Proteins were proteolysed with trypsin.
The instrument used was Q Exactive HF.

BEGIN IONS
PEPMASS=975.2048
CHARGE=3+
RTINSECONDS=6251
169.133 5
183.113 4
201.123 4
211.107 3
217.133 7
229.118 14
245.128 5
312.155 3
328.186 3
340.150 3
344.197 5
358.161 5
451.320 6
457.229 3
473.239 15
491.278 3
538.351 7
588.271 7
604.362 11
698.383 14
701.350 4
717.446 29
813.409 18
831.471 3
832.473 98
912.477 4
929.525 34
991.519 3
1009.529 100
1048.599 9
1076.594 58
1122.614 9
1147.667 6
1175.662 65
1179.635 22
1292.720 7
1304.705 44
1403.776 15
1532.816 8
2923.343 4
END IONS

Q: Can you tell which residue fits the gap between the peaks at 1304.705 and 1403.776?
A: The gap equals 99.071 and corresponds to valine (V), which has a residue mass of 99.068.

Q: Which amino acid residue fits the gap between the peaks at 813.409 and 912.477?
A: The spacing of 99.068 matches valine (V), whose residue mass is 99.068.

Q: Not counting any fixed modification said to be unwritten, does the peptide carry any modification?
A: Yes, it bears a TMTpro tag on the N-terminus, carbamidomethylation on C19 and a TMTpro tag on K21.

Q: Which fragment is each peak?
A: ID-CO internal (201.123); PF-CO internal (217.133); ID internal (229.118); PF internal (245.128); PVD internal (312.155); VEV internal (328.186); EVE-H2O internal (340.150); PFV internal (344.197); EVE internal (358.161); y1 (451.320); VEVE internal (457.229); IDPF internal (473.239); b2 (491.278); y2 (538.351); b3 (604.362); y3 (698.383); PFVEVE internal (701.350); b4 (717.446); y4 (813.409); b5 (832.473); y5 (912.477); b6 (929.525); y6-H2O (991.519); y6 (1009.529); a7 (1048.599); b7 (1076.594); y7 (1122.614); a8 (1147.667); b8 (1175.662); y8 (1179.635); y9 (1292.720); b9 (1304.705); b10 (1403.776); b11 (1532.816)

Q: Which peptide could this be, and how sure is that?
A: (tmtpro)-GEIIDPFVEVEVIGLPVDC(cam)SK(tmtpro)
Confidence in the match: near certain

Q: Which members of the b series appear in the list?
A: b2, b3, b4, b5, b6, b7, b8, b9, b10 and b11.

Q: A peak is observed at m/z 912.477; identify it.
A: Assignment for m/z 912.477: y5, i.e. the last 5 residues (VDCSK), charge 1+.